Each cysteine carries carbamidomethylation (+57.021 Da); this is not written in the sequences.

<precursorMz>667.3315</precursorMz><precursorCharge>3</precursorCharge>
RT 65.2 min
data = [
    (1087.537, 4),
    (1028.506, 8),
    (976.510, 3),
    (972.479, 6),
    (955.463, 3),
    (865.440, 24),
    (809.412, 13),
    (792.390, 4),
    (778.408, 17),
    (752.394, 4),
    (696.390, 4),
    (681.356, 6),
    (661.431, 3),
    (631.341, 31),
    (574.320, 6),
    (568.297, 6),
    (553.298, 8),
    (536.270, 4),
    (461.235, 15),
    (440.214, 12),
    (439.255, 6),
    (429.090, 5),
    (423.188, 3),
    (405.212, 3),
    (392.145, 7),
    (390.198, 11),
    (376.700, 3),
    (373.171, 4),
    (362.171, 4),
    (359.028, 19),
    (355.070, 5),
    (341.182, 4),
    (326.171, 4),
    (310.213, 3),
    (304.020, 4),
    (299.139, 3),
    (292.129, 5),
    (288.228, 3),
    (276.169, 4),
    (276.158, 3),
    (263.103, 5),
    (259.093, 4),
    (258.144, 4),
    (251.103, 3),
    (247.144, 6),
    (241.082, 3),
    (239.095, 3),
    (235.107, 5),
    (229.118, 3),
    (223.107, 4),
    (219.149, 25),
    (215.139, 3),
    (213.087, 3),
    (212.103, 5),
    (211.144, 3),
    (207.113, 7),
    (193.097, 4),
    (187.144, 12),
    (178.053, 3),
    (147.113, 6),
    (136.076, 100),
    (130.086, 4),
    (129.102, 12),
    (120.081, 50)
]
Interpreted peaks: y1 (147.113) | y2 (276.158) | y3 (390.198) | y4 (461.235) | y5 (574.320) | y6 (631.341) | y7 (778.408) | y8 (865.440) | y9 (1028.506) | b2 (212.103) | b4 (440.214) | b5 (553.298) | b6 (681.356) | b7 (752.394) | b8 (809.412) | b9 (972.479) | y1-H2O (129.102) | y1-NH3 (130.086) | y2-H2O (258.144) | y3-NH3 (373.171) | b4-NH3 (423.188) | b5-NH3 (536.270) | b8-NH3 (792.390) | SF-CO internal (207.113) | PD internal (213.087) | YS-CO internal (223.107) | DL internal (229.118) | SF internal (235.107) | YS internal (251.103) | AGY internal (292.129) | PDL internal (326.171) | SFGL internal (405.212) | PDLI internal (439.255) | imm F (120.081) | imm Y (136.076)
Rank 1: NPDLIQAGYYSFGLANEK (confidence 99%)
Modified residues: none
Molecular formula: C91H134N22O29
Bonds covered: 15 of 17
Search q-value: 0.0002
Protein's organism: Homo sapiens
Observed mass: 1998.973 Da
Stretches of unproven order: N1-P2, D3-L4

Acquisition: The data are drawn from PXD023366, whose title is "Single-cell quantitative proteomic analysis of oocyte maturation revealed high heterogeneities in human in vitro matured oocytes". Organism of origin: Homo sapiens. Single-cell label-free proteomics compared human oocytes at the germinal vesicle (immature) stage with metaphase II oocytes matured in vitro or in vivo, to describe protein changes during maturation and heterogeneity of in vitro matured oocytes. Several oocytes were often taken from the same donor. Sample details: material: oocyte (single cell); time: metaphase II; treatment: in vitro maturation. Proteolysis was carried out with trypsin. Tandem mass spectra were obtained on Q Exactive HF by means of HCD fragmentation.